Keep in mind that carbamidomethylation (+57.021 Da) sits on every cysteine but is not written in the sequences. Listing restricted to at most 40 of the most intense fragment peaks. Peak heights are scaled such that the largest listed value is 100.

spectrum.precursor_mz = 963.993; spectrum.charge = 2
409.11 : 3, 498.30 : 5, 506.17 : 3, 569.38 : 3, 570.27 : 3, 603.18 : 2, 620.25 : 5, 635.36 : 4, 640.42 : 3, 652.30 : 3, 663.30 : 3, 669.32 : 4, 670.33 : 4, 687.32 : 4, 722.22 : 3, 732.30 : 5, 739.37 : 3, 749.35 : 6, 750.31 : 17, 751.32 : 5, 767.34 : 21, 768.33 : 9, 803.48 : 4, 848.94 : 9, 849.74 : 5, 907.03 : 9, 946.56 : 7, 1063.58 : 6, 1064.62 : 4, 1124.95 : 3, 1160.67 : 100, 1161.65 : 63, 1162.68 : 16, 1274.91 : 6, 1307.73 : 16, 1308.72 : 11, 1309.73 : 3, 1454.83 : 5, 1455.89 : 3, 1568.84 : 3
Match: DDKNFFPPYYAAPIIR
Match probability: 99%
Lower-ranked matches: none
Formula: C93H131N21O24 | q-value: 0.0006
Peaks accounted for:
409.11 : 3 [?], 498.30 : 5 [y4], 506.17 : 3 [?], 569.38 : 3 [y5], 570.27 : 3 [?], 603.18 : 2 [b5-NH3], 620.25 : 5 [b5], 635.36 : 4 [?], 640.42 : 3 [y6], 652.30 : 3 [?], 663.30 : 3 [?], 669.32 : 4 [?], 670.33 : 4 [?], 687.32 : 4 [?], 722.22 : 3 [?], 732.30 : 5 [?], 739.37 : 3 [a6], 749.35 : 6 [b6-H2O], 750.31 : 17 [b6-NH3], 751.32 : 5 [b6-NH3 13C], 767.34 : 21 [b6], 768.33 : 9 [b6 13C], 803.48 : 4 [y7], 848.94 : 9 [y14^2], 849.74 : 5 [?], 907.03 : 9 [?], 946.56 : 7 [?], 1063.58 : 6 [y9], 1064.62 : 4 [y9 13C], 1124.95 : 3 [?], 1160.67 : 100 [y10], 1161.65 : 63 [y10 13C], 1162.68 : 16 [?], 1274.91 : 6 [?], 1307.73 : 16 [y11], 1308.72 : 11 [y11 13C], 1309.73 : 3 [?], 1454.83 : 5 [y12], 1455.89 : 3 [y12 13C], 1568.84 : 3 [y13]

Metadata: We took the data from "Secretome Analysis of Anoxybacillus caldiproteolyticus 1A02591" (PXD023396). This one is from Thermaerobacillus caldiproteolyticus. Sample details: strain: 1A02591; material: culture supernatant (secretome); medium: casein medium (0.3% casein, 0.2% yeast extract, artificial seawater, pH 7.5); time: 12 h growth at 55°C; extract: TCA/acetone precipitated proteins, trypsin digest; genome: JAEILW000000000. Digestion of the proteins employed trypsin. The measurements used LTQ Orbitrap Elite as the mass spectrometer and CID for fragmentation. Fragment masses are of low resolution, good to about 0.5 m/z.